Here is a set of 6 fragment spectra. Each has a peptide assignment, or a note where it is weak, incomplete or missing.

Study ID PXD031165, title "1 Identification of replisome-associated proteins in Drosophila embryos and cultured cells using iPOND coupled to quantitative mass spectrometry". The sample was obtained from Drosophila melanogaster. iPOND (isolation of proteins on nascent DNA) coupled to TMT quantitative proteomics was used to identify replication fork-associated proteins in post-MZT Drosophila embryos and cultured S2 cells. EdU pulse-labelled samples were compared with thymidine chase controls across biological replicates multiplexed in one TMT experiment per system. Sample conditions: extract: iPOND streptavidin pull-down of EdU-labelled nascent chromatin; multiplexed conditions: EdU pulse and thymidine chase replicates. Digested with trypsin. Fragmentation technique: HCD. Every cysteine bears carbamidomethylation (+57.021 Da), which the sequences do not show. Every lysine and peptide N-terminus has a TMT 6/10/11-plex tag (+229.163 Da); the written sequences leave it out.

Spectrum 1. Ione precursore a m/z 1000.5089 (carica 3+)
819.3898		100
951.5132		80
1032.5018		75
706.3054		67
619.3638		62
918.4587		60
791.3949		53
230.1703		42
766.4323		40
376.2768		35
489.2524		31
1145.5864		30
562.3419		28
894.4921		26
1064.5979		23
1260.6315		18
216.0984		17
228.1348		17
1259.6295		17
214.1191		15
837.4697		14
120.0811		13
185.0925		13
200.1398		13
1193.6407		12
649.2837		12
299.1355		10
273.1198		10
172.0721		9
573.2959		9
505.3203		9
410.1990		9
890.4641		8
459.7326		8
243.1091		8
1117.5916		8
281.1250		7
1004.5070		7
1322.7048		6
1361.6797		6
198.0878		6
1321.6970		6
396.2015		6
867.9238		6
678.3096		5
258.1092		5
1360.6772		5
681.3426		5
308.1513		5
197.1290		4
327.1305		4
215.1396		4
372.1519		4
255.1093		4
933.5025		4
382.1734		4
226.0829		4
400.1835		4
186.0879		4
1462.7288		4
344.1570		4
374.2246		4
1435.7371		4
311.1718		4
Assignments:
376.2768: y1 +K
505.3203: y2 +E
562.3419: y3 +G
619.3638: y4 +G
766.4323: y5 +F
837.4697: y6 +A
894.4921: y7 +G
951.5132: y8 +G
1064.5979: y9 +I
1193.6407: y10 +E
1321.6970: y12 +GA
1435.7371: y13 +N
374.2246: b2 +GS
489.2524: b3 +D
649.2837: b4 +C
706.3054: b5 +G
819.3898: b6 +I
918.4587: b7 +V
1032.5018: b8 +N
1145.5864: b9 +I
1259.6295: b10 +N
1360.6772: b11 +T
933.5025: y8-18
678.3096: a5
791.3949: a6
890.4641: a7
1004.5070: a8
1117.5916: a9
172.0721: int. NG
186.0879: int. GGA
198.0878: int. NT-18
200.1398: int. NI-28
214.1191: int. VN
216.0984: int. NT
228.1348: int. NI
243.1091: int. NGA
255.1093: int. TNG-18
258.1092: int. GAE
273.1198: int. TNG
344.1570: int. TNGA
372.1519: int. NGAE
120.0811: F immonium
230.1703: tag ion
1260.6315: b10 iso1
1322.7048: y12 iso1
1361.6797: b11 iso1
Ranking: {"GSDCGIVNINTTTNGAEIGGAFGGEK with an M+2 precursor": "95%"}
Elemental formula: C120[13C]8H207N33[15N]2O45S; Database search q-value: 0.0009

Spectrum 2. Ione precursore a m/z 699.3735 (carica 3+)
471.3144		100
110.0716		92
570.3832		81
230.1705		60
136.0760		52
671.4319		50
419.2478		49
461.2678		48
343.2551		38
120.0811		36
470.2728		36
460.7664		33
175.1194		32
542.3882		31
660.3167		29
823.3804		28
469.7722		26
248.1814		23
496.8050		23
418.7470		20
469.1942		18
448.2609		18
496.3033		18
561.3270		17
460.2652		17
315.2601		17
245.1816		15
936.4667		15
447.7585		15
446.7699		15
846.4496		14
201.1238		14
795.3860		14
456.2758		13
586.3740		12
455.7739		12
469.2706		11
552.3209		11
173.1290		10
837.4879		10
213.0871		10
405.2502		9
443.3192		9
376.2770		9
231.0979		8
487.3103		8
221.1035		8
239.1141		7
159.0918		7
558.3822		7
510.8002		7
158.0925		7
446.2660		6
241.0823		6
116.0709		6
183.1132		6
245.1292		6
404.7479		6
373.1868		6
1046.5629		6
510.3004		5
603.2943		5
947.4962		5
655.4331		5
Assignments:
175.1194: y1 +R
846.4496: y7
947.4962: y8 +T
1046.5629: y9 +V
603.2943: b4
660.3167: b5 +G
823.3804: b6 +Y
936.4667: b7 +L
158.0925: y1-17
795.3860: a6
120.0811: F immonium
136.0760: Y immonium
230.1705: tag ion
Ranking: {"DSGNGYLIVTPFQLADR with an M+1 precursor": "95%"}
Elemental formula: C91[13C]4H148N23[15N]O29; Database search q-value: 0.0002

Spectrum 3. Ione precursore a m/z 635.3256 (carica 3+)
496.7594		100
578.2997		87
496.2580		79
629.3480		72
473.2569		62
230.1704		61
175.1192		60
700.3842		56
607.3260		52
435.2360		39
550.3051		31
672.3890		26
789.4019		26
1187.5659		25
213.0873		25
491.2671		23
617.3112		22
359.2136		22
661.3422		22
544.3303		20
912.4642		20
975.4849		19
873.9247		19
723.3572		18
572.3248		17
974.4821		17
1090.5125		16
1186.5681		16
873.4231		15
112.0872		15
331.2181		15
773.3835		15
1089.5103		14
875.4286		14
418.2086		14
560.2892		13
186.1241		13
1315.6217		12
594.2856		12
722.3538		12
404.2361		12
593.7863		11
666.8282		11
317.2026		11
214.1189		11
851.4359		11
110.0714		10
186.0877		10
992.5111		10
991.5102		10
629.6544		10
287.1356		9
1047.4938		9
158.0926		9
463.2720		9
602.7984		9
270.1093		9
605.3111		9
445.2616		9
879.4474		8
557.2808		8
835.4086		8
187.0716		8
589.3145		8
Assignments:
175.1192: y1 +R
435.2360: y3 +PY
991.5102: y8
496.2580: y8^2
359.2136: b1 +E
473.2569: b2 +N
572.3248: b3 +V
629.3480: b4 +G
700.3842: b5 +A
912.4642: b7 +PD
158.0926: y1-17
418.2086: y3-17
661.3422: y5-17
789.4019: y6-17
974.4821: y8-17
1089.5103: y9-17
1186.5681: y10-17
593.7863: y10-17^2
331.2181: a1
445.2616: a2
544.3303: a3
672.3890: a5
186.0877: int. GQ
186.1241: int. NV-28
213.0873: int. PD
214.1189: int. NV
270.1093: int. PDG
112.0872: R-17 immonium
230.1704: tag ion
496.7594: y8^2 iso1
594.2856: y10-17^2 iso1
975.4849: y8-17 iso1
992.5111: y8 iso1
1090.5125: y9-17 iso1
1187.5659: y10-17 iso1
Ranking: {"ENVGAPDGQQSRPYR with an M+1 precursor": "99%"}
Elemental formula: C77[13C]4H128N25[15N]O27; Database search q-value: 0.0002

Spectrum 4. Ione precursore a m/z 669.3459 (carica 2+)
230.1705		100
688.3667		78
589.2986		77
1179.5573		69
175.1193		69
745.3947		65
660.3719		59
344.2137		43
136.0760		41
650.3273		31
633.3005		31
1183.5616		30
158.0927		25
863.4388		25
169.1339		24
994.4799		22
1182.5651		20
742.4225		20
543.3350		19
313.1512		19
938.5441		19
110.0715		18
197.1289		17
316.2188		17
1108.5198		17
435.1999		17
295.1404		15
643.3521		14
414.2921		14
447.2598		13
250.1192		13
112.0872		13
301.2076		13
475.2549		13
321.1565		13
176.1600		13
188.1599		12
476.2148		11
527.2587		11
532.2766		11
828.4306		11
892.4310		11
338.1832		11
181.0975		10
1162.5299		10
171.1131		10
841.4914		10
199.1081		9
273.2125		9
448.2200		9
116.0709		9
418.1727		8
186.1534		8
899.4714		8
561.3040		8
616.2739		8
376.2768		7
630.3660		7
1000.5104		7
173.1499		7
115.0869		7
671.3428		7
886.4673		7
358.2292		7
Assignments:
175.1193: y1 +R
338.1832: y2 +Y
650.3273: y5 +PTN
863.4388: y8 +GGV
994.4799: y9 +M
344.2137: b1 +N
475.2549: b2 +M
532.2766: b3 +G
589.2986: b4 +G
688.3667: b5 +V
886.4673: b7 +PT
1000.5104: b8 +N
158.0927: y1-17
321.1565: y2-17
435.1999: y3-17
633.3005: y5-17
671.3428: b5-17
316.2188: a1
447.2598: a2
561.3040: a4
660.3719: a5
169.1339: int. VP-28
171.1131: int. PT-28
181.0975: int. PT-18
197.1289: int. VP
199.1081: int. PT
295.1404: int. PTN-18
313.1512: int. PTN
476.2148: int. PTNY
112.0872: R-17 immonium
136.0760: Y immonium
230.1705: tag ion
Ranking: {"NMGGVPTNYR": "99%"}
Elemental formula: C54[13C]4H93N16[15N]O17S; Precursor error: +0.9 ppm; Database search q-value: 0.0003; Peptide ends: one end was not made by the enzyme

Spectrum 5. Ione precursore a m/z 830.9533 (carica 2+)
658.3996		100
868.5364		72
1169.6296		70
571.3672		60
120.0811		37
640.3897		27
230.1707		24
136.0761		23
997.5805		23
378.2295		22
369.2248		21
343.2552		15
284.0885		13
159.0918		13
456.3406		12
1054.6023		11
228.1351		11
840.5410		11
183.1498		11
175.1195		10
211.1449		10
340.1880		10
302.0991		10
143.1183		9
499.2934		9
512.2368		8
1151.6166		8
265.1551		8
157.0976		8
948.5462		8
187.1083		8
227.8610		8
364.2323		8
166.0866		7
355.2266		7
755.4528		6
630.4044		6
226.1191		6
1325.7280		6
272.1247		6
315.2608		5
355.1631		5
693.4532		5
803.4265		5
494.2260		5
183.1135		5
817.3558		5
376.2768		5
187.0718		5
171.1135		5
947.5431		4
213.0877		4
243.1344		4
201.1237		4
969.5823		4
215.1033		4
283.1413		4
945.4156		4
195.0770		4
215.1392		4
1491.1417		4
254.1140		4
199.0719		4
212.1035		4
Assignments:
166.0866: y1 +F
265.1551: y2 +V
343.2552: b1 +I
456.3406: b2 +L
571.3672: b3 +D
658.3996: b4 +S
755.4528: b5 +P
868.5364: b6 +L
997.5805: b7 +E
1054.6023: b8 +G
1169.6296: b9 +D
1325.7280: b11 +VG
640.3897: b4-18
1151.6166: b9-18
315.2608: a1
630.4044: a4
840.5410: a6
969.5823: a7
143.1183: int. AV-28
157.0976: int. VG
171.1135: int. AV
183.1498: int. PL-28
187.0718: int. EG
187.1083: int. DV-28
211.1449: int. PL
215.1033: int. DV
215.1392: int. LE-28
228.1351: int. VGA
243.1344: int. LE
272.1247: int. GDV
284.0885: int. EGD-18
302.0991: int. EGD
340.1880: int. PLE
512.2368: int. PLEGD
120.0811: F immonium
230.1707: tag ion
Ranking: {"ILDSPLEGDVGAVF": "99%"}
Elemental formula: C73[13C]4H122N15[15N]O24; Precursor error: -0.1 ppm; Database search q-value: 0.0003; Peptide ends: one end was not made by the enzyme

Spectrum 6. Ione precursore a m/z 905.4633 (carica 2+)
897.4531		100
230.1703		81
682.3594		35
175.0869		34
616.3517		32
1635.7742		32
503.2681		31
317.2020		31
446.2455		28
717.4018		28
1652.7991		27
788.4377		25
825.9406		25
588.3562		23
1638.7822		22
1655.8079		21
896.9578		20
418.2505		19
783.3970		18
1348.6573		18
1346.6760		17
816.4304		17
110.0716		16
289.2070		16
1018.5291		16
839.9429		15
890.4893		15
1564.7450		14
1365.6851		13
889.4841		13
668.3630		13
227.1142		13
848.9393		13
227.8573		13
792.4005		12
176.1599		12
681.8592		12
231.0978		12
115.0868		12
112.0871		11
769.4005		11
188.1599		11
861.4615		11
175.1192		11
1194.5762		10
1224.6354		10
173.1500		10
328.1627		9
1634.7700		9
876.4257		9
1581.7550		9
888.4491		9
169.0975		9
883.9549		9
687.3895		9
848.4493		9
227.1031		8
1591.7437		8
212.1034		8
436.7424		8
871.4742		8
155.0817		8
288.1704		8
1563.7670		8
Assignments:
792.4005: y6
1194.5762: y10
317.2020: b1 +S
446.2455: b2 +E
503.2681: b3 +G
616.3517: b4 +L
717.4018: b5 +T
788.4377: b6 +A
889.4841: b7 +T
1018.5291: b8 +E
681.8592: b11^2 +TSR
1346.6760: y12-18
871.4742: b7-18
289.2070: a1
418.2505: a2
588.3562: a4
896.9578: p-17^2
112.0871: R-17 immonium
230.1703: tag ion
Ranking: {"SEGLTATETSRW[Oxidation]LN": "70%", "other": "30%"}